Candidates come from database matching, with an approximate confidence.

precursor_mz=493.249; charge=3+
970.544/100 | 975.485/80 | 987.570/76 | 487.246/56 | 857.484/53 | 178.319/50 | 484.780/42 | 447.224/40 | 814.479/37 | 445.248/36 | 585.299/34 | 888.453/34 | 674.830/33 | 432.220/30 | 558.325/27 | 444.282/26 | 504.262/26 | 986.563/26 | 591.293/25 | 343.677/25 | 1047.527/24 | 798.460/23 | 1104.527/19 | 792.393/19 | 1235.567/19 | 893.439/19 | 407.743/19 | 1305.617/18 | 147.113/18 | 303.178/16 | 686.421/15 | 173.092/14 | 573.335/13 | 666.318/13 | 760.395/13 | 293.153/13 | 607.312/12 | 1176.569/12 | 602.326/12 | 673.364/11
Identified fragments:
- y1 +K, 147.113
- y5, 607.312
- y7 +GQ, 792.393
- y8 +T, 893.439
- y8²⁺, 447.224
- z4, 504.262
- z5 +S, 591.293
- z10, 1047.527
- z11 +E, 1176.569
- z12 +E, 1305.617
- b5, 585.299
- b5²⁺, 293.153
- b6²⁺ +T, 343.677
- b12²⁺, 666.318
- c2 +RE, 303.178
- c3 +E, 432.220
- c5 +AV, 602.326
- c7 +TG, 760.395
- c8 +Q, 888.453
- c9 +S, 975.485
- c10 +E, 1104.527
- c11 +M, 1235.567
- c12²⁺ +L, 674.830
- precursor-H2O³⁺, 487.246
Candidates, best first:
  REEAVTGQSEMLK	99%
Elemental formula: C60H104N18O23S
Share of listed intensity explained: 52%
Bond coverage: 11 of 12
Measured neutral mass: 1476.725 Da

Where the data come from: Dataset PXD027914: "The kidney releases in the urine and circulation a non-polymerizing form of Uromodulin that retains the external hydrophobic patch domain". Conditions of this sample: organism: Homo sapiens; method: Orbitrap Fusion Lumos, trypsin digest, EThcD. Digestion of the proteins employed trypsin. Which fragmentation method? EThcD.